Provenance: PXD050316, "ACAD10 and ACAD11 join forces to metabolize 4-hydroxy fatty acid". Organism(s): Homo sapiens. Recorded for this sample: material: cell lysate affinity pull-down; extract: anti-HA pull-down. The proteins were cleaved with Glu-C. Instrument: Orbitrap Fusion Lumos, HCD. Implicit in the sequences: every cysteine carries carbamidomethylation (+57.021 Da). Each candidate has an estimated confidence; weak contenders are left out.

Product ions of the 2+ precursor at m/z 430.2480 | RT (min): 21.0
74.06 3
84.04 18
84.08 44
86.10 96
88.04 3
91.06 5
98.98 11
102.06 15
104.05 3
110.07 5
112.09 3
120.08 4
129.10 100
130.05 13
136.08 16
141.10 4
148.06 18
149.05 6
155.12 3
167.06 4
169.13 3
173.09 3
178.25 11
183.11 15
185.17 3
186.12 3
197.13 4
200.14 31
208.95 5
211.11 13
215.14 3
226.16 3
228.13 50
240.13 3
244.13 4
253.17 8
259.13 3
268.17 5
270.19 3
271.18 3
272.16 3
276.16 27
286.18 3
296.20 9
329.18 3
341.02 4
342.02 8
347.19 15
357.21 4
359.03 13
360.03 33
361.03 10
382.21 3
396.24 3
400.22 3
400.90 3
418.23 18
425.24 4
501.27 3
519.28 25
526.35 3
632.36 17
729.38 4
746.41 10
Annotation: imm(T) at 74.06, imm(E-H2O) at 84.04, imm(K-NH3) at 84.08, imm(L/I) at 86.10, imm(E) at 102.06, y1-H2O at 130.05, y1 at 148.06, TA internal at 173.09, IT-H2O internal at 197.13, a2 at 200.14, b2-NH3 at 211.11, IT internal at 215.14, b2 at 228.13, TAA internal at 244.13, y2-NH3 at 259.13, ITA-H2O internal at 268.17, AAK internal at 271.18, y2 at 276.16, ITA internal at 286.18, y3-H2O at 329.18, y3 at 347.19, ITAA internal at 357.21, y4-H2O at 400.22, y4 at 418.23, b4-NH3 at 425.24, y5-H2O at 501.27, y5 at 519.28, y6 at 632.36, y7-NH3 at 729.38, y7 at 746.41
Putative peptide: LNITAAKE
Est. probability: 99%
Modifications: none | Chemical formula: C37H66N10O13 | Calculated mass: 858.4811 Da | Bond coverage: 7 of 7 | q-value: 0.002 | Protein's organism: Homo sapiens | Residues the ladder does not order: none